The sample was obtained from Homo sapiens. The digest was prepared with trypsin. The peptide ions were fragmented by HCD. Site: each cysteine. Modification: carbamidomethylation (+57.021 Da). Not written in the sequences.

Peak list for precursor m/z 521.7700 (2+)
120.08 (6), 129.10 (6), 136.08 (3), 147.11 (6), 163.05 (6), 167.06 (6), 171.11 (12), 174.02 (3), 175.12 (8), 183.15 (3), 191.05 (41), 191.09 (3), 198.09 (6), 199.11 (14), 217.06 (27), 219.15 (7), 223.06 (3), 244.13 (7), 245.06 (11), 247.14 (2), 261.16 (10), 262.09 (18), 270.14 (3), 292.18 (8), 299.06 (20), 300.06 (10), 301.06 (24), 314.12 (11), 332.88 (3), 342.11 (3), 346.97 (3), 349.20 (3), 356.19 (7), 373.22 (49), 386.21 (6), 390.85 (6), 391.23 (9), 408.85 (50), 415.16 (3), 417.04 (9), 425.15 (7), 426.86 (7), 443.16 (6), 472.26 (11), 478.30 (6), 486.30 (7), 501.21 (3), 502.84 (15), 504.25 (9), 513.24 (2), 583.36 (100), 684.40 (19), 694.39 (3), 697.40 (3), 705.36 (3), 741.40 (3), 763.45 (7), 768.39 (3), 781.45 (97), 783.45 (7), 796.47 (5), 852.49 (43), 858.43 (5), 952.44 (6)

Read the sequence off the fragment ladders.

The precursor is at m/z 521.7700, its charge is 2+, and its neutral mass is 1041.525 Da.

For the y series, read from the C-terminus and start from water plus a proton (19.018):
y1 175.12: +156.10 = R
y3 373.22: +198.10 = a gap, perhaps P + T
y4 486.30: +113.08 = L/I
y5 583.36: +97.06 = P
y6 684.40: +101.04 = T
y7 781.45: +97.05 = P
y8 852.49: +71.04 = A
From the last y ion up to MH+: 190.04 = M(+15.99) with the terminal +43.01

Reading the b ions from the N-terminus, with a proton (1.007) as the start:
b1 191.05: +190.04 = M(+15.99) with the terminal +43.01
b2 262.09: +71.04 = A

What the steps support is [Carbamyl]-M[Oxidation]APTPL[198.10 Da]R; they leave the rest open. Mass does not tell L from I, so L stands for either.

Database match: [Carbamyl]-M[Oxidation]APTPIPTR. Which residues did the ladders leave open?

PT weighs 198.100, for the gap of 198.10.
The peptide's calculated mass is 1041.528 Da.

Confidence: 0.99
Ions assigned:
163.05 → a1
171.11 → int(PT-CO)
175.12 → y1
191.05 → b1
198.09 → b2-CH4SO
199.11 → int(PT)
262.09 → b2
270.14 → int(APT)
292.18 → y5²⁺
356.19 → y3-NH3
373.22 → y3
391.23 → y7²⁺
486.30 → y4
583.36 → y5
684.40 → y6
763.45 → y7-H2O
781.45 → y7
852.49 → y8